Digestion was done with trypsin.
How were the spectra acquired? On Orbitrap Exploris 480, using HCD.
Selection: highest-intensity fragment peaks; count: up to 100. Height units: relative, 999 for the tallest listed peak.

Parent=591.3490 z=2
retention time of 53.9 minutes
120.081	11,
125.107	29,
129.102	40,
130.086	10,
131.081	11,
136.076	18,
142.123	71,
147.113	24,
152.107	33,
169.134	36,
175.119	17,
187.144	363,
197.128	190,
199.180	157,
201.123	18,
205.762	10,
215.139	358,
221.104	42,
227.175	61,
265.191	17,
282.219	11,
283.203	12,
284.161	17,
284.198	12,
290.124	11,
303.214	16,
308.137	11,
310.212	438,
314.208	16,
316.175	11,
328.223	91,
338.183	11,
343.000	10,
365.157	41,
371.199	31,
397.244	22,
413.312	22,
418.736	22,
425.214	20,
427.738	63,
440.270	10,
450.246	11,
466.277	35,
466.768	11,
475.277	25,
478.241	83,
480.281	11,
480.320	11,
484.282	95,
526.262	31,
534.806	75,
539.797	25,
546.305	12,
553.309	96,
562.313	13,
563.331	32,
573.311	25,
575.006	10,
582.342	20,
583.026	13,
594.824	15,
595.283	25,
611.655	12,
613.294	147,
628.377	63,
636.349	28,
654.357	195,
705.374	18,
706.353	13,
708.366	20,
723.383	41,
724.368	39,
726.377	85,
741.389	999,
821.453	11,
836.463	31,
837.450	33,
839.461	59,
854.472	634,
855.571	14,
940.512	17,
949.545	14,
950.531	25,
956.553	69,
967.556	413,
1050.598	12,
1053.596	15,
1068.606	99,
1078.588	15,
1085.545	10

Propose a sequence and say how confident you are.
LTLLSTSYRK
Match confidence: 99%

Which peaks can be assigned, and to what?
y6 = 741.389, y7 = 854.472, b3-18 = 310.212, y8 = 967.556, a2 = 187.144, b2 = 215.139, y5 = 654.357, b2-18 = 197.128, int. LL-28 = 199.180, y9 = 1068.606, y4 = 553.309, y8(2+) = 484.282, b3 = 328.223, y9(2+) = 534.806, y7(2+) = 427.738, int. LL = 227.175, y6-18 = 723.383, y1-18 = 129.102, y6-17 = 724.368, y3 = 466.277, y7-17 = 837.450, y6(2+) = 371.199, y7-18 = 836.463, y5-18 = 636.349, y8-17 = 950.531, y8-18(2+) = 475.277, y1 = 147.113, y7-18(2+) = 418.736, precursor-18(2+) = 582.342, int. LS = 201.123, immonium Y = 136.076, y2 = 303.214, int. LLS = 314.208, y8-18 = 949.545, y9-18 = 1050.598, y1-17 = 130.086